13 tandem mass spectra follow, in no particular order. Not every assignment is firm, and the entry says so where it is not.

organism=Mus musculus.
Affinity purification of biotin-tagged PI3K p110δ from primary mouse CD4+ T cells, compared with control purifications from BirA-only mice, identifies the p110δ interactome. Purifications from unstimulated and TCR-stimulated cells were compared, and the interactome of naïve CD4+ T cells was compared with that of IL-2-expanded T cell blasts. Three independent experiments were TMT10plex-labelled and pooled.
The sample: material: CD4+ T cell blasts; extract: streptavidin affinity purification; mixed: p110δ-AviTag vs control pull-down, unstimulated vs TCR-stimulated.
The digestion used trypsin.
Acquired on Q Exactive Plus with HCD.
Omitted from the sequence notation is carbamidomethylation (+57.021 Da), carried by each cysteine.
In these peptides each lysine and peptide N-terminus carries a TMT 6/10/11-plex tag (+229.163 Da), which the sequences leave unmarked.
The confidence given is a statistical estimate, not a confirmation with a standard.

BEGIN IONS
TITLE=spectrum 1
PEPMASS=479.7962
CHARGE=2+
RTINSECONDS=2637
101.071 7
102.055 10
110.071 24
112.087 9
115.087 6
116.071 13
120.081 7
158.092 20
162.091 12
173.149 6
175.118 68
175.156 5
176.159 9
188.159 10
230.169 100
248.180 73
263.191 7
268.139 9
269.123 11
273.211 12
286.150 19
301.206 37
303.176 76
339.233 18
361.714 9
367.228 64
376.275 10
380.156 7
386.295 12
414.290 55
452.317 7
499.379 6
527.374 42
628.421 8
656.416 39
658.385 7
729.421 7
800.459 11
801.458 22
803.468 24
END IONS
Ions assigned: y1 +R at 175.118, y3 +AG at 303.176, b2 +LA at 414.290, b3 +L at 527.374, b4 +E at 656.416, y1-NH3 at 158.092, y3-NH3 at 286.150, a2 at 386.295, a3 at 499.379, a4 at 628.421, E immonium at 102.055, R-NH3 immonium at 112.087, intact tag at 230.169
Top hit: LALEAGR
Match confidence: about even, 45%
Runners-up: ALLEAGR, less likely, 20%; anything else, less likely, 35%
The peaks leave doubt about the order of one residue pair.
Neutral mass: 957.578 Da

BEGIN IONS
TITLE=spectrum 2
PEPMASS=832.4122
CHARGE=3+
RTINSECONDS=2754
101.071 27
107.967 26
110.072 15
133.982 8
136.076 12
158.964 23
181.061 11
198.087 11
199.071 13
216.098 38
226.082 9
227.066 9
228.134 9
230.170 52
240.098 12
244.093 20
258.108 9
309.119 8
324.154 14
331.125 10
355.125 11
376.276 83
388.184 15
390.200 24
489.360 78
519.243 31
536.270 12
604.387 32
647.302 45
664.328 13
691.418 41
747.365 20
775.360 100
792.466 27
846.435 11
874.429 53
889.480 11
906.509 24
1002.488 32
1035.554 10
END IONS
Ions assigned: y1 +K at 376.276, y2 +L at 489.360, y3 +D at 604.387, y4 +S at 691.418, y5 +T at 792.466, y6 +N at 906.509, y7 +E at 1035.554, y11^2+ at 747.365, b1 +C at 390.200, b2 +E at 519.243, b3 +Q at 647.302, b4 +Q at 775.360, b5 +V at 874.429, b6 +Q at 1002.488, y6-NH3 at 889.480, a5 at 846.435, int QS-H2O at 198.087, int QS at 216.098, int QV at 228.134, int EQ-H2O at 240.098, int QD at 244.093, int EQ at 258.108, int SQD at 331.125, Q immonium at 101.071, intact tag at 230.170
Top hit: CEQQVQSQDQENTSDLK
Match confidence: highly likely, 90%
Formula: C95[13C]8H169N27[15N]2O40S | Monoisotopic mass: 2494.2011 Da | Bonds covered: 13 of 16 | Neutral mass: 2494.215 Da

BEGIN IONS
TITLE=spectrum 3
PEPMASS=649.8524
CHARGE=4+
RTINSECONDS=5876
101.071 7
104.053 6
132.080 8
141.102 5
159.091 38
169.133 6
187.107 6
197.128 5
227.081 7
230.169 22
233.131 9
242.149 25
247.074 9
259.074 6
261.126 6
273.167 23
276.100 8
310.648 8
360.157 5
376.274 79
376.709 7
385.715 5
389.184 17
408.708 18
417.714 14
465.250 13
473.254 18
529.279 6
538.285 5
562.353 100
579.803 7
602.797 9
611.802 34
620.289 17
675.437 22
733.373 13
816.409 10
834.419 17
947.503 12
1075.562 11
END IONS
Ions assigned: y1 +K at 376.274, y2 +W at 562.353, y3 +L at 675.437, b2 +QD at 473.254, b3 +M[Oxidation] at 620.289, b4 +L at 733.373, b5 +T at 834.419, b6 +L at 947.503, b7 +Q at 1075.562, y2-NH3^2+ at 273.167, b5-H2O at 816.409, int M[Oxidation]L-CO at 233.131, int LQ at 242.149, int MD at 247.074, int M[Oxidation]L at 261.126, int QM[Oxidation] at 276.100, int LMD at 360.157, int LQM[Oxidation] at 389.184, Q immonium at 101.071, M immonium at 104.053, W immonium at 159.091, intact tag at 230.169
Top hit: QDM[Oxidation]LTLQM[Oxidation]IQLMDVLWK
Match confidence: highly likely, 90%
Runners-up: QDM[Oxidation]LTLQMIQLM[Oxidation]DVLWK, less likely, 5%
Positional isomers that this scan does not fully resolve.
Formula: C110[13C]8H196N24[15N]2O32S3 | Monoisotopic mass: 2595.3880 Da | Bonds covered: 9 of 16 | Neutral mass: 2595.380 Da

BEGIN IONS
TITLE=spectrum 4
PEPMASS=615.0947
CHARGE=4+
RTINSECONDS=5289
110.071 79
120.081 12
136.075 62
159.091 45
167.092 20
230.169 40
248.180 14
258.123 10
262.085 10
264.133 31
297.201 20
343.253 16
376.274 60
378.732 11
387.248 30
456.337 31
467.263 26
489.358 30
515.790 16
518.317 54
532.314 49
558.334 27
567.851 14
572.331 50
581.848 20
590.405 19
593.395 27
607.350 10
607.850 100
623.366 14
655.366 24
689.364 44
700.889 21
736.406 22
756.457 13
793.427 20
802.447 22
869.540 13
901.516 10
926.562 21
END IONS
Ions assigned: y1 +K at 376.274, y2 +L at 489.358, y3 +T at 590.405, b5 at 689.364, b6 +L at 802.447, b7 +V at 901.516, Y immonium at 136.075, intact tag at 230.169
Top hit: VASSDLVNM[Oxidation]GISVVSYTLK
Match confidence: highly likely, 90%
Formula: C103[13C]8H187N23[15N]2O34S | Monoisotopic mass: 2456.3602 Da | Bonds covered: 6 of 18 | Neutral mass: 2456.350 Da

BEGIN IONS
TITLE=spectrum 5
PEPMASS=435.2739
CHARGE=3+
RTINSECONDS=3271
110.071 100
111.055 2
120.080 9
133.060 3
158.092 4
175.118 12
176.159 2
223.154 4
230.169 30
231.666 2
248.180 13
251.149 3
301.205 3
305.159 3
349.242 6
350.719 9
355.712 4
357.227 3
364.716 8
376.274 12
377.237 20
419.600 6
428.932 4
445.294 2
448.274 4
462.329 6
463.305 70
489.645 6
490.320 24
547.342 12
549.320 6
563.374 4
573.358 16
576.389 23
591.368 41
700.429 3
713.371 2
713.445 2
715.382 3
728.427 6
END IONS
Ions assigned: y1 +K at 376.274, y2 +S at 463.305, y3 +I at 576.389, y4 +H at 713.445, y4^2+ at 357.227, b1 +F at 377.237, b2 +I at 490.320, b3 +T at 591.368, b4 +H at 728.427, b4^2+ at 364.716, y2-H2O at 445.294, y2-H2O^2+ at 223.154, b3-H2O at 573.358, b4-H2O^2+ at 355.712, a1 at 349.242, a2 at 462.329, a3 at 563.374, a4 at 700.429, int HI at 251.149, H immonium at 110.071, F immonium at 120.080, intact tag at 230.169
Top hit: FITHISK
Match confidence: almost certain, 99%
Formula: C56[13C]8H104N12[15N]2O14 | Monoisotopic mass: 1302.8066 Da | Bonds covered: 6 of 6 | Neutral mass: 1302.800 Da

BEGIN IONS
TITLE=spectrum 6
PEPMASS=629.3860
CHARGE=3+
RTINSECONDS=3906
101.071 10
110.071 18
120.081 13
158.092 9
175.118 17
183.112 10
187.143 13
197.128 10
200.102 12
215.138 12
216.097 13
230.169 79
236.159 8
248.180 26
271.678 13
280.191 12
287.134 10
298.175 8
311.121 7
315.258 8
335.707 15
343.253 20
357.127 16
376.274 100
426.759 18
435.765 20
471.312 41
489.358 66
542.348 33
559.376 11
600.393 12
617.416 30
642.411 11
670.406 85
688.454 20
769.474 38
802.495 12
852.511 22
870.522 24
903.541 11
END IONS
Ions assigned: y1 +K at 376.274, y2 +L at 489.358, y3 +Q at 617.416, y4 +A at 688.454, y5 +N at 802.495, y6 +T at 903.541, b1 +L at 343.253, b2 +Q at 471.312, b3 +A at 542.348, b4 +Q at 670.406, b5 +V at 769.474, b6 +T at 870.522, y3-NH3 at 600.393, b6-H2O at 852.511, a1 at 315.258, a4 at 642.411, int TL-CO at 187.143, int TL-H2O at 197.128, int QA at 200.102, int TL at 215.138, int TN at 216.097, int TNA at 287.134, Q immonium at 101.071, intact tag at 230.169
Top hit: LQAQVTLTNAQLK
Match confidence: almost certain, 99%
Formula: C78[13C]8H150N20[15N]2O24 | Monoisotopic mass: 1885.1402 Da | Bonds covered: 12 of 12 | Neutral mass: 1885.136 Da

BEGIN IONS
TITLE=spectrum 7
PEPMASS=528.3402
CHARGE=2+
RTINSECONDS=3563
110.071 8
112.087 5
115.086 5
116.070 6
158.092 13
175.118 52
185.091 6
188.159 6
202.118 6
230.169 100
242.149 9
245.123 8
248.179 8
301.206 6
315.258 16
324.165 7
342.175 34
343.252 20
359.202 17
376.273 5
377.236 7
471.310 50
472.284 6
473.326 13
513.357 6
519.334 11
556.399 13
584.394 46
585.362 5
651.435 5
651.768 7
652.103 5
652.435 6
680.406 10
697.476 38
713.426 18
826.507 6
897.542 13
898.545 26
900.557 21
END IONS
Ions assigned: y1 +R at 175.118, y3 +PS at 359.202, y4 +L at 472.284, y6 +QL at 713.426, b1 +I at 343.252, b2 +Q at 471.310, b3 +L at 584.394, b4 +L at 697.476, y1-NH3 at 158.092, y2-NH3 at 245.123, y3-NH3 at 342.175, a1 at 315.258, a3 at 556.399, precursor-H2O^2+ at 519.334, int PS at 185.091, int QL at 242.149, R-NH3 immonium at 112.087, intact tag at 230.169
Top hit: IQLLPSR
Match confidence: highly likely, 95%
Formula: C45[13C]4H87N12[15N]O12 | Monoisotopic mass: 1054.6702 Da | Bonds covered: 5 of 6 | Neutral mass: 1054.666 Da

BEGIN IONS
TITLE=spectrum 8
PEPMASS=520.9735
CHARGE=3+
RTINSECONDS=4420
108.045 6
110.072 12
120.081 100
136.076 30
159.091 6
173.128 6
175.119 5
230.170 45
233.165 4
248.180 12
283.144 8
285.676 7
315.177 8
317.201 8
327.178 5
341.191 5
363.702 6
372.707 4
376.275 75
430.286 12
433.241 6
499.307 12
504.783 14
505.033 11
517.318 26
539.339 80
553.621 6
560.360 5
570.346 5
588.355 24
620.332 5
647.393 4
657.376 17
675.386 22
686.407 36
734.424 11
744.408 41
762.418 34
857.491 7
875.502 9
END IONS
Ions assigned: y1 +K at 376.275, y2 +Y at 539.339, y3 +F at 686.407, b1 +S at 317.201, b2 +L at 430.286, b3 +S at 517.318, b4 +A at 588.355, b5 +S at 675.386, b6 +S at 762.418, b7 +L at 875.502, b3-H2O at 499.307, b4-H2O at 570.346, b5-H2O at 657.376, b6-H2O at 744.408, b7-H2O at 857.491, a4 at 560.360, a5 at 647.393, a6 at 734.424, F immonium at 120.081, Y immonium at 136.076, intact tag at 230.170
Top hit: SLSASSLFYK
Match confidence: almost certain, 99%
Formula: C67[13C]8H119N13[15N]2O20 | Monoisotopic mass: 1559.8965 Da | Bonds covered: 9 of 9 | Neutral mass: 1559.899 Da

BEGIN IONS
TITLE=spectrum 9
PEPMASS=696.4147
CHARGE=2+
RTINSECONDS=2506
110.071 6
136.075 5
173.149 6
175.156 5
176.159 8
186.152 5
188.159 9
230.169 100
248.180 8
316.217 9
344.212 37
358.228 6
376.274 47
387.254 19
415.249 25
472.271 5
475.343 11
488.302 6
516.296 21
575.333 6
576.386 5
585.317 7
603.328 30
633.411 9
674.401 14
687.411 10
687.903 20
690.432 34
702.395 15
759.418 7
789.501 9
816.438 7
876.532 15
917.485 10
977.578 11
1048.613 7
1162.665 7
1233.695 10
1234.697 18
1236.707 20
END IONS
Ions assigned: y1 +K at 376.274, y2 +V at 475.343, y3 +T at 576.386, y4 +G at 633.411, y5 +G at 690.432, y6 +V at 789.501, y7 +S at 876.532, y8 +T at 977.578, y9 +A at 1048.613, b1 +N at 344.212, b2 +A at 415.249, b3 +T at 516.296, b4 +S at 603.328, b5 +V at 702.395, b6 +G at 759.418, b7 +G at 816.438, b8 +T at 917.485, b4-H2O at 585.317, a1 at 316.217, a2 at 387.254, a3 at 488.302, a4 at 575.333, a5 at 674.401, precursor-H2O^2+ at 687.411, precursor-NH3^2+ at 687.903, intact tag at 230.169
Top hit: NATSVGGTVK
Match confidence: almost certain, 99%
Formula: C54[13C]8H108N14[15N]2O19 | Monoisotopic mass: 1390.8186 Da | Bonds covered: 9 of 9 | Neutral mass: 1390.815 Da

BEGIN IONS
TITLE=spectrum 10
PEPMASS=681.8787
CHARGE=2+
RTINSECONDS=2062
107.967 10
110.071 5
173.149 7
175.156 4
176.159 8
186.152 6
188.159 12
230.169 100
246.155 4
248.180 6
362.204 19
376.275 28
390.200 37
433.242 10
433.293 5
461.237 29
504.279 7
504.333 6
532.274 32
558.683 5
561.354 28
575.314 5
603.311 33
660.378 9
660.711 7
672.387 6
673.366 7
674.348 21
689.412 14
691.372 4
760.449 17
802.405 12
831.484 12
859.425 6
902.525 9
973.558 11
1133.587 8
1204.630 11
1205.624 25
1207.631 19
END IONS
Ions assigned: y1 +K at 376.275, y2 +Q at 504.333, y3 +G at 561.354, y4 +Q at 689.412, y5 +A at 760.449, y6 +A at 831.484, y7 +A at 902.525, y8 +A at 973.558, b1 +C at 390.200, b2 +A at 461.237, b3 +A at 532.274, b4 +A at 603.311, b5 +A at 674.348, b6 +Q at 802.405, b7 +G at 859.425, y4-NH3 at 672.387, a1 at 362.204, a2 at 433.242, a3 at 504.279, a4 at 575.314, precursor-NH3^2+ at 673.366, intact tag at 230.169
Top hit: CAAAAQGQK
Match confidence: almost certain, 99%
Formula: C51[13C]8H101N15[15N]2O17S | Monoisotopic mass: 1361.7491 Da | Bonds covered: 8 of 8 | Neutral mass: 1361.743 Da

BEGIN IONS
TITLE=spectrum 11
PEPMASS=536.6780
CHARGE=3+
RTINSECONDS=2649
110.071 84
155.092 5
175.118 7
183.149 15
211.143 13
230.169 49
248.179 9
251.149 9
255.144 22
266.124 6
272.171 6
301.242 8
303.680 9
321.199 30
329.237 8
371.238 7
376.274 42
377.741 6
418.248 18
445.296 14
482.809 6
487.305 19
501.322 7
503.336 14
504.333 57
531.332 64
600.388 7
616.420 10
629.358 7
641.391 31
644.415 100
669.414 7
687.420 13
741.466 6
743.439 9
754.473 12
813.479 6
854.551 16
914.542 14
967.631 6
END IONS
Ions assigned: y1 +K at 376.274, y2 +Q at 504.333, y3 +H at 641.391, y3^2+ at 321.199, y4 +L at 754.473, y4^2+ at 377.741, y6^2+ +PI at 482.809, b2 +ST at 418.248, b3 +L at 531.332, b4 +I at 644.415, b5 +P at 741.466, b6 +I at 854.551, b7 +L at 967.631, y2-NH3 at 487.305, a3 at 503.336, a4 at 616.420, int IP-CO at 183.149, int IP at 211.143, int LH at 251.149, int HQ at 266.124, H immonium at 110.071, intact tag at 230.169
Top hit: STLIPILHQK
Match confidence: almost certain, 99%
Formula: C69[13C]8H132N16[15N]2O18 | Monoisotopic mass: 1607.0176 Da | Bonds covered: 8 of 9 | Neutral mass: 1607.012 Da

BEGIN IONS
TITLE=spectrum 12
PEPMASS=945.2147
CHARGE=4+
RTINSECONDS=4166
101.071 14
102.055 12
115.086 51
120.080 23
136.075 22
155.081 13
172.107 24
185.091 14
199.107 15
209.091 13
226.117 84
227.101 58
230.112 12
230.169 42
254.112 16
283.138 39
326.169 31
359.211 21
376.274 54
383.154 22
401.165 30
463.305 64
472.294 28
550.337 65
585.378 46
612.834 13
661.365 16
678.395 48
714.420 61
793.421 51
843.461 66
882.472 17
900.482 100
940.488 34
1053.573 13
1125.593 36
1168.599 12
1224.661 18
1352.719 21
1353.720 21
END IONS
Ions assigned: y1 +K at 376.274, y2 +S at 463.305, y3 +S at 550.337, y4 +Q at 678.395, y5 +D at 793.421, y6 +F at 940.488, y7 +L at 1053.573, y8 +D at 1168.599, b1 +E at 359.211, b2 +L at 472.294, b3 +L at 585.378, b4 +E at 714.420, b5 +E at 843.461, b6 +G at 900.482, b8 +PQ at 1125.593, b9 +V at 1224.661, b10 +Q at 1352.719, y4-NH3 at 661.365, b6-H2O at 882.472, int GP at 155.081, int PS at 185.091, int EP-CO at 199.107, int EP-H2O at 209.091, int PQ at 226.117, int EP at 227.101, int TQ at 230.112, int GPQ at 283.138, int PEV at 326.169, int PSSE at 401.165, Q immonium at 101.071, E immonium at 102.055, F immonium at 120.080, intact tag at 230.169, b10 isotope at 1353.720
Top hit: ELLEEGPQVQPSSEPEVSSTQEDLFDQSSK
Match confidence: almost certain, 99%
Formula: C156[13C]8H259N37[15N]2O62 | Monoisotopic mass: 3776.8522 Da | Bonds covered: 17 of 29 | Neutral mass: 3776.830 Da

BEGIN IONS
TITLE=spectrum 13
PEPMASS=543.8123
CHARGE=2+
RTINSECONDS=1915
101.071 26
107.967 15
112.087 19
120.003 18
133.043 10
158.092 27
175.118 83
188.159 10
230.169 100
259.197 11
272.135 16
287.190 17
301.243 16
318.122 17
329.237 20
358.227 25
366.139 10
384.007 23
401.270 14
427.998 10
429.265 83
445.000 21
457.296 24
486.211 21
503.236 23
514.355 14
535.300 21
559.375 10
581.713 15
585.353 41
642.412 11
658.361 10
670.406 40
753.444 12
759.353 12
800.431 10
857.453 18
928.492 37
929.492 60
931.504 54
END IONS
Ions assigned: y1 +R at 175.118, y5 at 658.361, y7 +AA at 800.431, b1 +G at 287.190, b2 +A at 358.227, b3 +A at 429.265, b5 +LQ at 670.406, y1-NH3 at 158.092, y2-NH3 at 272.135, a1 at 259.197, a3 at 401.270, a5 at 642.412, precursor-NH3^2+ at 535.300, Q immonium at 101.071, R-NH3 immonium at 112.087, intact tag at 230.169
Top hit: GAALQQNR
Match confidence: highly likely, 95%
Formula: C42[13C]4H80N15[15N]O14 | Monoisotopic mass: 1085.6144 Da | Bonds covered: 5 of 7 | Neutral mass: 1085.610 Da